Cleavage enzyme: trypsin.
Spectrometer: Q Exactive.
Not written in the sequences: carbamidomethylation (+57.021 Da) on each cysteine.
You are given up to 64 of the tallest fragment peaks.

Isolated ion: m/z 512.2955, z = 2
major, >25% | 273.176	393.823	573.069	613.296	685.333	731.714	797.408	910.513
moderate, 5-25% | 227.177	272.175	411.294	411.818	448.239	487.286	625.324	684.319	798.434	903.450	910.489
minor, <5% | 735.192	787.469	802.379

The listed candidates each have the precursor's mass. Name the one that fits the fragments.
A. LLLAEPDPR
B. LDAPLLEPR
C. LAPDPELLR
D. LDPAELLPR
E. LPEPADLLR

A, that is, LLLAEPDPR.

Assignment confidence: 99%
Peaks accounted for: {"b2": 227.177, "y2": 272.175, "b4": 411.294, "y5": 613.296, "y6": 684.319, "y7": 797.408, "y8": 910.489}